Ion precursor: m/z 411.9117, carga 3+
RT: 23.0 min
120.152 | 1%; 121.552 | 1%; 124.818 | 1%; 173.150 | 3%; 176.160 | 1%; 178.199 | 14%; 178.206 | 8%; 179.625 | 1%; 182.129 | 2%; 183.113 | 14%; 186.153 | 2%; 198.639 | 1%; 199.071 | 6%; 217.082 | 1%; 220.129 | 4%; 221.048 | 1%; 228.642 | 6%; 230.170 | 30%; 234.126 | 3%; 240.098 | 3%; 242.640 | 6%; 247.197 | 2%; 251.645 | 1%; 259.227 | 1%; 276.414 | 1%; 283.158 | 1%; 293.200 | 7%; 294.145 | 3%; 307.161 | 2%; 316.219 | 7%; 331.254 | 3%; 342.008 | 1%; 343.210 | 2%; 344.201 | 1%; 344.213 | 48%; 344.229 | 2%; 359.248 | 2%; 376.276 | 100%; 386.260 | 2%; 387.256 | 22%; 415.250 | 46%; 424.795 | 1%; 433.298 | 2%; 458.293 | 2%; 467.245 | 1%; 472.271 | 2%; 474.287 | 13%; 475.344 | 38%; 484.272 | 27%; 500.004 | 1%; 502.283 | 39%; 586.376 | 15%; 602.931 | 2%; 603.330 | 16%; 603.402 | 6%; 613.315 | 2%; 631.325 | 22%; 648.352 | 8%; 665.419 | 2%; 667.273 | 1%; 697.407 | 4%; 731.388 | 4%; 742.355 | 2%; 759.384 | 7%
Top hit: (tmt)-NASEQVK(tmt) - 0.99
Backbone bonds with an ion: 6 of 6
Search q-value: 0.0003
Observed mass: 1232.713 Da
Order not fixed by the main ion series: none
Fragment assignments: 376.28: y1 | 475.34: y2 | 603.40: y3 | 344.21: b1 | 415.25: b2 | 502.28: b3 | 631.33: b4 | 759.38: b5 | 359.25: y1-NH3 | 586.38: y3-NH3 | 484.27: b3-H2O | 613.32: b4-H2O | 742.36: b5-NH3 | 316.22: a1 | 387.26: a2 | 474.29: a3 | 603.33: a4 | 731.39: a5 | 199.07: internal-SE-H2O | 217.08: internal-SE | 230.17: intact tag

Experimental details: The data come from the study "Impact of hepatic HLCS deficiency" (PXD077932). Sampled organism(s): Mus musculus. Conditions of this sample: run type: fraction series; material: liver; genotype: Hlcs floxed; time: 24 h fasted; tmt mix: eGFP-injected control and iCre-injected Hlcs liver knockout; fraction: 17. Peptides were generated by digestion with trypsin. The mass spectrometer used was Orbitrap Fusion Lumos, with HCD as the fragmentation method.